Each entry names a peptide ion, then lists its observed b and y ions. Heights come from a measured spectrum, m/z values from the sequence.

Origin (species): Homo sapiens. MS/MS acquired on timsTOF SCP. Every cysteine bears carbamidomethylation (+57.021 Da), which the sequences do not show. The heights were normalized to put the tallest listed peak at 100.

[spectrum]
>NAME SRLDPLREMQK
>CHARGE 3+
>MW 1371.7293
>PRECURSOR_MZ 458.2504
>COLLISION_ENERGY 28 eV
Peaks
244.140 = 31.4 [b2]
357.224 = 22.6 [b3]
406.212 = 9.8 [y3]
419.748 = 54.4 [b7^2]
451.250 = 64.6 [y7^2]
472.251 = 84.1 [b4]
484.270 = 100.0 [b8^2]
535.254 = 30.1 [y4]
549.790 = 45.9 [b9^2]
569.304 = 36.8 [b5]
613.819 = 40.9 [b10^2]
682.388 = 20.3 [b6]
691.356 = 28.7 [y5]

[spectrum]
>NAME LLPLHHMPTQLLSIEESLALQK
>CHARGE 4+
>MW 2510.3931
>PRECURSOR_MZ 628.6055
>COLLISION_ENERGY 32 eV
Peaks
388.255 = 74.4 [y3]
574.371 = 45.5 [b5]
641.360 = 100.0 [b11^2]
659.409 = 51.2 [y6]
788.451 = 50.4 [y7]
1117.610 = 68.6 [y10]

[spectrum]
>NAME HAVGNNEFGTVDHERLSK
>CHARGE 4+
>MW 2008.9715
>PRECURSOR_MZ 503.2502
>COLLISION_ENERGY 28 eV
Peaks
308.172 = 34.4 [b3]
365.193 = 24.5 [b4]
385.219 = 78.7 [y6^2]
442.733 = 100.0 [y7^2]
503.330 = 47.9 [y4]
542.791 = 52.1 [y9^2]
571.302 = 56.8 [y10^2]
593.279 = 62.0 [b6]
632.373 = 26.6 [y5]
644.836 = 63.0 [y11^2]
722.322 = 34.9 [b7]
769.432 = 28.6 [y6]
884.458 = 56.8 [y7]

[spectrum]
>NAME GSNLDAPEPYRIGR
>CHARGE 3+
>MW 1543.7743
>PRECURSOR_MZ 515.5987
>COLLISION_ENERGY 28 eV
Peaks
259.104 = 31.6 [b3]
381.224 = 34.8 [y6^2]
445.746 = 41.5 [y7^2]
487.215 = 9.9 [b5]
494.272 = 84.0 [y8^2]
529.791 = 94.6 [y9^2]
587.304 = 100.0 [y10^2]
643.846 = 32.0 [y11^2]
657.328 = 46.7 [b12^2]
700.868 = 37.4 [y12^2]
761.442 = 21.1 [y6]
987.537 = 26.2 [y8]
1200.564 = 23.0 [b11]

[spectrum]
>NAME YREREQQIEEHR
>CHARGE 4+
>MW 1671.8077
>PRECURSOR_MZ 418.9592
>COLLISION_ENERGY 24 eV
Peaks
312.178 = 54.6 [y2]
431.712 = 100.0 [b6^2]
441.220 = 54.0 [y3]
495.741 = 69.3 [b7^2]
552.283 = 79.7 [b8^2]
570.263 = 45.4 [y4]
616.805 = 64.4 [b9^2]
677.329 = 49.1 [y10^2]
681.326 = 50.9 [b10^2]
683.347 = 5.5 [y5]

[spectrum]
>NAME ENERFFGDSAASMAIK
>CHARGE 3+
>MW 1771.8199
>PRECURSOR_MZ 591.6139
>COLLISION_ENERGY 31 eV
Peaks
260.197 = 24.7 [y2]
310.675 = 66.1 [y6^2]
331.234 = 27.6 [y3]
373.135 = 34.3 [b3]
389.710 = 57.3 [y8^2]
462.274 = 84.1 [y4]
529.237 = 28.9 [b4]
541.731 = 43.5 [b9^2]
549.307 = 56.5 [y5]
577.249 = 50.6 [b10^2]
620.344 = 68.6 [y6]
656.284 = 58.2 [b12^2]
676.305 = 29.3 [b5]
691.381 = 100.0 [y7]
700.853 = 46.4 [y13^2]
765.375 = 31.8 [y14^2]
778.413 = 26.8 [y8]
822.396 = 99.6 [y15^2]
823.373 = 44.4 [b6]
880.395 = 28.9 [b7]
893.440 = 20.5 [y9]
950.461 = 38.1 [y10]
995.422 = 20.9 [b8]
1082.454 = 38.1 [b9]
1244.598 = 30.5 [y12]

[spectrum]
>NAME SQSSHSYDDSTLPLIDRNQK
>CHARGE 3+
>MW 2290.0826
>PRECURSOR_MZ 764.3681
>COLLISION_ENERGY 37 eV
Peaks
275.171 = 13.1 [y2]
389.214 = 29.0 [y3]
390.162 = 32.8 [b4]
446.675 = 25.9 [b8^2]
492.285 = 100.0 [y8^2]
504.189 = 32.1 [b9^2]
527.221 = 18.2 [b5]
545.315 = 35.9 [y4]
548.827 = 25.1 [y9^2]
614.253 = 33.1 [b6]
642.867 = 23.8 [y11^2]
660.342 = 45.4 [y5]
700.381 = 31.3 [y12^2]
703.297 = 31.3 [b13^2]
773.426 = 21.3 [y6]
777.316 = 19.7 [b7]
882.942 = 19.2 [y15^2]
886.510 = 17.2 [y7]
892.343 = 20.8 [b8]
951.471 = 23.3 [y16^2]
983.563 = 20.0 [y8]
994.987 = 20.5 [y17^2]
1007.370 = 12.8 [b9]
1008.966 = 24.6 [b18^2]
1038.503 = 19.0 [y18^2]
1094.402 = 19.7 [b10]
1195.450 = 26.7 [b11]
1308.534 = 12.0 [b12]

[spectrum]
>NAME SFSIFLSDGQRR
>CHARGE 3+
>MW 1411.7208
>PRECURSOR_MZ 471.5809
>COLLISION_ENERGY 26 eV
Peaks
235.108 = 2.1 [b2]
258.654 = 30.9 [y4^2]
322.140 = 24.4 [b3]
359.683 = 23.9 [y6^2]
416.225 = 30.6 [y7^2]
489.759 = 85.4 [y8^2]
516.300 = 29.5 [y4]
546.301 = 29.2 [y9^2]
582.292 = 22.5 [b5]
589.817 = 100.0 [y10^2]
663.352 = 15.5 [y11^2]
718.359 = 13.0 [y6]
831.443 = 19.0 [y7]

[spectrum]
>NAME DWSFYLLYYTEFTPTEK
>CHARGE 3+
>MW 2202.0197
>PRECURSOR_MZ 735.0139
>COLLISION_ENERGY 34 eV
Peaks
474.256 = 55.3 [y4]
696.340 = 68.3 [y11^2]
699.277 = 21.9 [b5]
812.361 = 92.7 [b6]
851.415 = 68.3 [y7]
952.462 = 39.8 [y8]
1115.526 = 100.0 [y9]